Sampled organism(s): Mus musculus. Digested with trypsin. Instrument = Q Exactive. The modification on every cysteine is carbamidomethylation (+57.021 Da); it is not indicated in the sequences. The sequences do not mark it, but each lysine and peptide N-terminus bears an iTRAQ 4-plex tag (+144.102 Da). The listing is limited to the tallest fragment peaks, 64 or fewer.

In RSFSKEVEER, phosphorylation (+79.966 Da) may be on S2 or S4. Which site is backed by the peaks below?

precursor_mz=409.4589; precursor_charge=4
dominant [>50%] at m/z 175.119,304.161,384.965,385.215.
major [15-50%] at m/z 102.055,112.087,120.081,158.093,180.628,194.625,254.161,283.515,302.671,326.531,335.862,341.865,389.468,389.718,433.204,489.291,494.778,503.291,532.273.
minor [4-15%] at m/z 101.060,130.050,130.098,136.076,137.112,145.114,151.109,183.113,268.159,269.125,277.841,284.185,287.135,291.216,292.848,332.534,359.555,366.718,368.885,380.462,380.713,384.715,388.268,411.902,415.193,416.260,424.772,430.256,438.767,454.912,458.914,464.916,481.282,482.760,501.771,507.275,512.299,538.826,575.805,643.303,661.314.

The modification is on S4: RSFS(ph)KEVEER. b2^2+ at 194.625 and b3^2+ at 268.159 can be matched with the modification on S4, but not with it on S2.

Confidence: 98%
Ions assigned:
y1	175.119
y2	304.161
y3	433.204
y4	532.273
y5	661.314
b1^2+	151.109
b2^2+	194.625
b3^2+	268.159
y1-NH3	158.093
y2-NH3	287.135
y3-H2O	415.193
y5-H2O	643.303
y7-H3PO4^2+	501.771
b4-H3PO4^2+	302.671
b5-H3PO4^2+	438.767
b6-H3PO4^2+	503.291
precursor-H3PO4^4+	384.965
imm E	102.055
imm R-NH3	112.087
imm F	120.081
precursor-H3PO4^4+ iso1	385.215